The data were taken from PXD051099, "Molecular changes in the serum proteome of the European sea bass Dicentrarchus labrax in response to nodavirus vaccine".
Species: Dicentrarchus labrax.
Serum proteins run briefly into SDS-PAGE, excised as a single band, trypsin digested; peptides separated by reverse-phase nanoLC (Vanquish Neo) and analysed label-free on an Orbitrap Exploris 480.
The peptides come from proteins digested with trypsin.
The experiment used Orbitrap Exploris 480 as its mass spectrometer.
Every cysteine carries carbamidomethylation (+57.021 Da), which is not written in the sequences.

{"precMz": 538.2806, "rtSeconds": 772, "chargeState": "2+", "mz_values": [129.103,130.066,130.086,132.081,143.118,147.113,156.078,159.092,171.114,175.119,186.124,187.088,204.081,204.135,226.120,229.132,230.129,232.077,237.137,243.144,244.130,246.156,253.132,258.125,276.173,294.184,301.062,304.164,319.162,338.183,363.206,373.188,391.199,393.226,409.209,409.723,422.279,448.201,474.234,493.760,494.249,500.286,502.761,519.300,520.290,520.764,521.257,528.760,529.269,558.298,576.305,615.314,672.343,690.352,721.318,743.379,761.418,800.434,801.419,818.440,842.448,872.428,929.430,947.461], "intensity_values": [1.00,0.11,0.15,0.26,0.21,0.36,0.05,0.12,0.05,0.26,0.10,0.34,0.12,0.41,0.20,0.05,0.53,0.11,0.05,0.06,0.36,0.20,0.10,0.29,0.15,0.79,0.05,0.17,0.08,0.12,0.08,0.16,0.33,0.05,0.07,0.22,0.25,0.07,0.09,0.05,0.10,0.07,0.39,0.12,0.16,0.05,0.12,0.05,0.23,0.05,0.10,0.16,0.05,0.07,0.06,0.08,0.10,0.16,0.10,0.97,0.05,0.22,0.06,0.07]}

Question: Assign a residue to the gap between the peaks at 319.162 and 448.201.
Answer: The interval measures 129.039 and matches glutamate (E), residue mass 129.043.

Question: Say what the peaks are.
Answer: y1-H2O = 129.103 | y1-NH3 = 130.086 | y1 = 147.113 | Imm-W = 159.092 | y2-H2O = 186.124 | y2 = 204.135 | a2 = 230.129 | int GGK = 243.144 | b2 = 258.125 | y3 = 319.162 | y8(2+) = 409.723 | y4 = 448.201 | y9-H2O(2+) = 493.760 | y9-NH3(2+) = 494.249 | y9(2+) = 502.761 | y5 = 576.305 | y7 = 761.418 | y8-H2O = 800.434 | y8-NH3 = 801.419 | y8 = 818.440 | b8 = 872.428

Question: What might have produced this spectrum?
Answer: {"AWGGKKEN(deam)GK": "99%"}

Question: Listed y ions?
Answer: y1, y2, y3, y4, y5, y7, y8 and y9.

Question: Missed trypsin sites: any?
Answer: The enzyme failed to cut after K5 and K6, giving a count of 2.